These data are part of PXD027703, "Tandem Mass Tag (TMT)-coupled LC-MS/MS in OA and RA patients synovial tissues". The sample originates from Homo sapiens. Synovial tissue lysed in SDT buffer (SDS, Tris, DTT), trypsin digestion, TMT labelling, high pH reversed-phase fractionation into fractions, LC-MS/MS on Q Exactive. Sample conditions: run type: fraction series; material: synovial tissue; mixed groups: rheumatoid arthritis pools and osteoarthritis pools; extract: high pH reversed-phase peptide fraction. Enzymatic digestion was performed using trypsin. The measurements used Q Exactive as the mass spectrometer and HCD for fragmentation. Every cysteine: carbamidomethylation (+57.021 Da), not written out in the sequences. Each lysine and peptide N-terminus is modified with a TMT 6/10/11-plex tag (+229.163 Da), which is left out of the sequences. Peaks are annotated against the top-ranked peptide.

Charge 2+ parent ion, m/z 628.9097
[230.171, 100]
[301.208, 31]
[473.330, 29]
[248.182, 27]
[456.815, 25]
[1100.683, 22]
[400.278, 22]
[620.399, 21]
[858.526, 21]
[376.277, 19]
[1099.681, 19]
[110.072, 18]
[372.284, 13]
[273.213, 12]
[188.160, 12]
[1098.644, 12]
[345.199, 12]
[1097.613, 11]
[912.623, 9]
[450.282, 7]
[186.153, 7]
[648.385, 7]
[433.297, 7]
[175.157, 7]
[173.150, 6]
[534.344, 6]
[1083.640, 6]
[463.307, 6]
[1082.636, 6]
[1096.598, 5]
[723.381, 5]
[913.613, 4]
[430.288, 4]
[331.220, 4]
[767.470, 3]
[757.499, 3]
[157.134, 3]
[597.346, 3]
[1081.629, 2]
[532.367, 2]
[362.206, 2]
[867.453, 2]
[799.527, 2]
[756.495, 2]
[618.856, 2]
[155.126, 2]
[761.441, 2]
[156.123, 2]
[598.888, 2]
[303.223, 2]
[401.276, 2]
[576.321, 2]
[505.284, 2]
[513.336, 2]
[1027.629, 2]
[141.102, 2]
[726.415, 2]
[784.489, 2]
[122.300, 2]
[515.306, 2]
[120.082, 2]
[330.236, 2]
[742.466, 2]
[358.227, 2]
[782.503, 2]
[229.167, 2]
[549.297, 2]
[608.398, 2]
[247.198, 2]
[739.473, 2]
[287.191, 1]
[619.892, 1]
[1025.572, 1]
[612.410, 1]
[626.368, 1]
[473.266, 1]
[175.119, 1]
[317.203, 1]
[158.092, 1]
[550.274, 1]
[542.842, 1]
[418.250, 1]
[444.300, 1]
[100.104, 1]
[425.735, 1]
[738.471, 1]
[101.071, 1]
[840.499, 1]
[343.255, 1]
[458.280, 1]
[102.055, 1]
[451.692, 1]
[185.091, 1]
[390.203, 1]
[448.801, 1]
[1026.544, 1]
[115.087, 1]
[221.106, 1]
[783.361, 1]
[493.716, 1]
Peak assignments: 376.277 -> y1 | 473.330 -> y2 | 400.278 -> y5 2+ | 912.623 -> y6 | 456.815 -> y6 2+ | 345.199 -> b1 | 458.280 -> b2 | 515.306 -> b3 | 784.489 -> b5 | 612.410 -> y3-NH3 | 767.470 -> b5-NH3 | 317.203 -> a1 | 430.288 -> a2 | 756.495 -> a5 | 620.399 -> parent-NH3 2+ | 230.171 -> whole tag
Leading candidate: DLGLRPK
Match probability: 0.80
Not ruled out: none in contention